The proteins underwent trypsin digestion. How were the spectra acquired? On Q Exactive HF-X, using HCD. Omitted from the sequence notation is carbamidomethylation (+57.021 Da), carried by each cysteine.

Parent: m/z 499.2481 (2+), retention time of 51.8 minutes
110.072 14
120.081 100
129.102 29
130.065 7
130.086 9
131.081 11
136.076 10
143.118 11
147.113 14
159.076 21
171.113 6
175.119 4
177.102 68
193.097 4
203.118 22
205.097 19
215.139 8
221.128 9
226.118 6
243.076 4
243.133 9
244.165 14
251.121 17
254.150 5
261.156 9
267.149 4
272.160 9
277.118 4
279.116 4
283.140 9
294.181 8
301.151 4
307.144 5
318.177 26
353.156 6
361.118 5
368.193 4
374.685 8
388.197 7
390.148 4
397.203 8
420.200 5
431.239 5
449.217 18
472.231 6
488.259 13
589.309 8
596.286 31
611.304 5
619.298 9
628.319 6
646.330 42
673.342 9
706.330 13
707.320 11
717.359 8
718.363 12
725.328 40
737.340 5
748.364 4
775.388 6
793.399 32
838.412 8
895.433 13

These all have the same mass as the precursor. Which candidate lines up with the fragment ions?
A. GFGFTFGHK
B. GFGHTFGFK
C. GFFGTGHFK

Candidate C: GFFGTGHFK. Matched b and y ions by option: 6 for A, 5 for B and 9 for C.

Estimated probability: 99%
Fragment matches: {"147.113": "y1", "294.181": "y2", "431.239": "y3", "488.259": "y4", "589.309": "y5", "646.330": "y6", "793.399": "y7", "397.203": "y7^2", "205.097": "b2", "129.102": "y1-H2O", "130.086": "y1-NH3", "628.319": "y6-H2O", "775.388": "y7-H2O", "388.197": "y7-H2O^2", "177.102": "a2", "131.081": "GT-CO internal", "159.076": "GT internal", "353.156": "GTGH internal", "110.072": "immonium H", "120.081": "immonium F"}